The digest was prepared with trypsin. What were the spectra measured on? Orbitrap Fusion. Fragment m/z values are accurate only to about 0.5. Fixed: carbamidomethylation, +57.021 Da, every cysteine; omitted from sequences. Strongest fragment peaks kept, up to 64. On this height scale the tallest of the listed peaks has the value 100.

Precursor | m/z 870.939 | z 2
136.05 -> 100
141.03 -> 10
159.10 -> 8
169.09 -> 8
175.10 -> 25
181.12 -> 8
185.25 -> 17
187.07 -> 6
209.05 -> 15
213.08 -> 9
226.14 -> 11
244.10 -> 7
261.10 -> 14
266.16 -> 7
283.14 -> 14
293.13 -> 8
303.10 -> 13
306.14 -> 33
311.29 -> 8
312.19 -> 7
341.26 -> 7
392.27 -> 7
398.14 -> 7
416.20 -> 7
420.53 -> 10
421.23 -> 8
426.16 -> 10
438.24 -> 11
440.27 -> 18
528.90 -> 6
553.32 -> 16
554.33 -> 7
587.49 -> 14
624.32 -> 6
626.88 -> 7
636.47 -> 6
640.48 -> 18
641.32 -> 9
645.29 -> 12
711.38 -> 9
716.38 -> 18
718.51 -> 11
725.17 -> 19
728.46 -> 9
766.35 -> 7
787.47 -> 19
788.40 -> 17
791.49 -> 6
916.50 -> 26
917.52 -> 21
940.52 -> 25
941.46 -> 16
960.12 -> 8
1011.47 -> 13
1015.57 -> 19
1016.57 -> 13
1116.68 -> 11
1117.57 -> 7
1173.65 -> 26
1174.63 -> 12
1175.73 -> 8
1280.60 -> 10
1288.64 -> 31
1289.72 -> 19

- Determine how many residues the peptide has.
  The peptide has 15 residues.

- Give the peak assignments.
  Y immonium 136.05, y1 175.10, y2 303.10, b3 306.14, y3 440.27, y4 553.32, y4 13C 554.33, y10++ 587.49, y11++ 645.29, y5 716.38, y12++ 718.51, y6 787.47, y7 916.50, y8 1015.57, y8 13C 1016.57, y9 1116.68, y9 13C 1117.57, y10 1173.65, y10 13C 1174.63, y11 1288.64, y11 13C 1289.72

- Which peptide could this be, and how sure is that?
  AAYFDGTVEAYLHKR (prob. 0.99)

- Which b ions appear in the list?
  b3.

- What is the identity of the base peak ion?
  m/z: 136.05 | Ion: Y immonium | Description: the immonium ion of tyrosine

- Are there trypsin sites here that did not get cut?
  1, on the C-terminal side of K14.

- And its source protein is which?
  Elongation factor Ts (tsf, A0QVB9), residues 137 to 151.